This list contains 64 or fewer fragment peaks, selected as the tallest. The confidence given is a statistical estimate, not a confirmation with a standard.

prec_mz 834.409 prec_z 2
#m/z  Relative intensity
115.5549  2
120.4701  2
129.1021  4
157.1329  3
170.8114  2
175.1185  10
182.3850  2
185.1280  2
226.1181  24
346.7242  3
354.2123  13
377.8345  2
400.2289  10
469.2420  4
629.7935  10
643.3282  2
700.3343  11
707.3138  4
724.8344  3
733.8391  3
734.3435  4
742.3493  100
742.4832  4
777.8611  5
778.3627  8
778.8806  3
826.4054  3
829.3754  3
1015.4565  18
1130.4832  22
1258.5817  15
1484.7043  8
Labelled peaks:
m/z 175.1185: y1
m/z 400.2289: y3
m/z 700.3343: y6
m/z 829.3754: y7
m/z 1015.4565: y8
m/z 1130.4832: y9
m/z 1258.5817: y10
m/z 629.7935: y10++
m/z 742.3493: y12++
m/z 777.8611: y13++
m/z 185.1280: b2
m/z 733.8391: y12-NH3++
m/z 157.1329: a2
m/z 226.1181: internal PQ
m/z 354.2123: internal PQK
m/z 469.2420: internal PQKD
m/z 734.3435: y12-NH3++ M+1
m/z 778.3627: y13++ M+1
Ranked matches:
1. LAPQKDWEGNEPQR - 0.99
Mods: none | Chemical formula: C72H110N22O24 | Theoretical neutral mass: 1666.8063 Da | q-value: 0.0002 | Protein's organism: Paracoccus denitrificans | Observed mass: 1666.803 Da

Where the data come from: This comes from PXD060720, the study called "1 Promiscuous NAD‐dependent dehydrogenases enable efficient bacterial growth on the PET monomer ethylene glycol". The sample material stems from Paracoccus denitrificans SD1. Sample conditions: material: cells. Proteins were subjected to digestion with trypsin. Fragment spectra were generated by HCD and measured on Orbitrap Exploris 480.